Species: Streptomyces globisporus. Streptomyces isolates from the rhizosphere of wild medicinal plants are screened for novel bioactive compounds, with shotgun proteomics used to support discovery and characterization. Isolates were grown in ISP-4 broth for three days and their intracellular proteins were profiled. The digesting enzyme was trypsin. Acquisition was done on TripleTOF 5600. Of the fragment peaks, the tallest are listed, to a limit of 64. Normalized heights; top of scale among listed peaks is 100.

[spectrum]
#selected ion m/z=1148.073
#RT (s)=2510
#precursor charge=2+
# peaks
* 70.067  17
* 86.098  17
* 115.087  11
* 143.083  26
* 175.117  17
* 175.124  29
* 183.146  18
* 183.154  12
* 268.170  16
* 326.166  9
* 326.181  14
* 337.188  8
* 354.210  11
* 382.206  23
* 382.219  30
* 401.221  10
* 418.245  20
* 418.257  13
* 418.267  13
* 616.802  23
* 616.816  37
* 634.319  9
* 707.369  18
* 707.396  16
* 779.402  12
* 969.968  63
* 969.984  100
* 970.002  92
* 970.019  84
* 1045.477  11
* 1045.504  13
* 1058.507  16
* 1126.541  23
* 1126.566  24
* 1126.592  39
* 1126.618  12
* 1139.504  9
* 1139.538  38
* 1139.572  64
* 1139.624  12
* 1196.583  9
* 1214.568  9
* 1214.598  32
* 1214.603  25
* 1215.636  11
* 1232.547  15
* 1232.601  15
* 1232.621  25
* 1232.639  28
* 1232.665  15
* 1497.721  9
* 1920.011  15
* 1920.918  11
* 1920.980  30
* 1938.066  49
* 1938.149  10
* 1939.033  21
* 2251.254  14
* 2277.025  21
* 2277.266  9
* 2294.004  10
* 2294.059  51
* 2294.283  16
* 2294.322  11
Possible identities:
* (+43.01)-VVDPLGNPIDGLGEIETDSRR [very low, 35%]
Fragment ions: {"175.117": "y1+ +R", "418.257": "y3+ +SR", "634.319": "y5+ +TD", "1232.621": "y11+", "616.816": "y11++", "779.402": "y14++ +PID", "970.002": "y18++", "143.083": "b1+ +(+43.01)-V", "401.221": "y3-NH3+", "1045.504": "y9-NH3+", "1214.603": "y11-H2O+", "1920.980": "y18-H2O+", "1215.636": "b12-H2O+", "115.087": "a1+", "1139.572": "prec-NH3++", "70.067": "immonium P", "86.098": "immonium L/I"}